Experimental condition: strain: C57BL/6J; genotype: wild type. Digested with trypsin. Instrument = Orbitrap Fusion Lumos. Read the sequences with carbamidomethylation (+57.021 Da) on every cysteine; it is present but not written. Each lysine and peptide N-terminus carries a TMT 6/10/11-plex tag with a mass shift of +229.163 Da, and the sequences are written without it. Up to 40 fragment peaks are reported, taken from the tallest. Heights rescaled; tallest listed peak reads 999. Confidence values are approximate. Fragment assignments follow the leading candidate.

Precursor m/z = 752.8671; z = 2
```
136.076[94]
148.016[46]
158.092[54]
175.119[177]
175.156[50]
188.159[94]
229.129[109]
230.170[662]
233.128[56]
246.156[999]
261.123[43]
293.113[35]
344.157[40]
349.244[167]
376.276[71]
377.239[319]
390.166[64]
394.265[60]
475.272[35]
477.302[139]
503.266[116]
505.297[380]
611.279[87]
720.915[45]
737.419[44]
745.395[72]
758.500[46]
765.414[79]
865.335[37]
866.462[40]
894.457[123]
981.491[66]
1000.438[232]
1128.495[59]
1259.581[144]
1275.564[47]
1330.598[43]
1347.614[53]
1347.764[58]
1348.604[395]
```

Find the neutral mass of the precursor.
Mass (neutral) 1503.720 Da, computed as (m/z − 1.00728) × 2.

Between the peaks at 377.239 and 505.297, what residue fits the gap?
The distance between the peaks is 128.058, which fits the residue mass of glutamine (Q), 128.059.

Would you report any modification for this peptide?
No, nothing to report.

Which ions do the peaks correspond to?
136.076 (Imm-Y) | 158.092 (y1-NH3) | 175.119 (y1) | 229.129 (y2-NH3) | 230.170 (intact tag) | 233.128 (int PY-CO) | 246.156 (y2) | 261.123 (int PY) | 293.113 (int YE) | 344.157 (y3-NH3) | 349.244 (a1) | 377.239 (b1) | 390.166 (int PYE) | 477.302 (a2) | 505.297 (b2) | 611.279 (y5) | 737.419 (a4) | 765.414 (b4) | 866.462 (a5) | 894.457 (b5) | 981.491 (b6) | 1000.438 (y8) | 1128.495 (y9) | 1259.581 (b8)

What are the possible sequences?
- FQPYESYDAR: confident

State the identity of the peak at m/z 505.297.
The identity of the m/z 505.297 peak is b2: the first 2 residues (FQ), charge 1+.

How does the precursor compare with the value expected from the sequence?
Compared with the calculated m/z (752.8671), the error amounts to 0.0 ppm.